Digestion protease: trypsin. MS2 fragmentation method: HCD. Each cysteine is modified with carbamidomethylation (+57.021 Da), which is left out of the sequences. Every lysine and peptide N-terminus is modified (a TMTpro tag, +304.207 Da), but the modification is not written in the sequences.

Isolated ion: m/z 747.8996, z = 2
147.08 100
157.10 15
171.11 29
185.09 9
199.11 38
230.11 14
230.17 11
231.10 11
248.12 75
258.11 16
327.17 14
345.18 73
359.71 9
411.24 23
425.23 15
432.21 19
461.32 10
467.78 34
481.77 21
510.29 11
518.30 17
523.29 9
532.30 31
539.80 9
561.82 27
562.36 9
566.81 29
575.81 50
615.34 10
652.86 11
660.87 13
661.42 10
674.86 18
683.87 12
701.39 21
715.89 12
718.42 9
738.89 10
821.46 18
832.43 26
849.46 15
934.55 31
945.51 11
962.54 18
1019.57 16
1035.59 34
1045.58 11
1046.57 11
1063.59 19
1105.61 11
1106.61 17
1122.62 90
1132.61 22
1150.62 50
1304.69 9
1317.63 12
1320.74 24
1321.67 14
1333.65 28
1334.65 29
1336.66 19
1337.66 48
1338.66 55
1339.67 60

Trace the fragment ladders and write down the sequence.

The precursor at m/z 747.8996 with charge 2+ has a neutral mass of 1493.785 Da.

From the C-terminus, the y series, with water plus one proton (19.018) as its origin:
y1 147.08: +128.06 = Q
y2 248.12: +101.04 = T
y3 345.18: +97.06 = P
y4 432.21: +87.03 = S
End of the y ladder to MH+: 1062.58 = a gap (residues unknown)

b ladder as read from the N-terminus, with a proton (1.007) as the base:
b1 461.32: +460.31 = R with the terminal +304.21
b3 718.42: +257.10 = a gap that fits A + W, or C(+57.02) + P, or E + Q (order open)
b4 849.46: +131.04 = M
b5 962.54: +113.08 = L/I
b6 1063.59: +101.05 = T
b7 1150.62: +87.03 = S
Going from the last b ion to the whole peptide (MH+ minus water): 326.16 = a gap (residues unknown)

Sequence with mass gaps: R[gap 257.10]MLTSPTQ. L is written for L/I.

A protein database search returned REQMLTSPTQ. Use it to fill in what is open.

257.10 = EQ (calculated 257.101)
Total: 1493.783 Da calculated, 1493.785 Da from the precursor.

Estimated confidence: confident, 99%
Ions assigned:
* 147.08 = y1
* 1122.62 = a7
* 248.12 = y2
* 345.18 = y3
* 1150.62 = b7
* 575.81 = b7++
* 199.11 = internal PT
* 1035.59 = a6
* 532.30 = b6++
* 934.55 = a5
* 171.11 = internal PT-CO
* 566.81 = b7-H2O++
* 832.43 = b4-NH3
* 1132.61 = b7-H2O
* 481.77 = b5++
* 701.39 = b3-NH3
* 432.21 = y4
* 1063.59 = b6
* 674.86 = b9++
* 821.46 = a4
* 962.54 = b5
* 258.11 = internal EQ
* 849.46 = b4
* 157.10 = internal SP-CO
* 327.17 = y3-H2O
* 230.11 = y2-H2O
* 1046.57 = b6-NH3
* 945.51 = b5-NH3
* 1045.58 = b6-H2O
* 231.10 = y2-NH3
* 615.34 = b8-H2O++
* 461.32 = b1
* 738.89 = p-H2O++
* 718.42 = b3
* 185.09 = internal SP
* 523.29 = b6-H2O++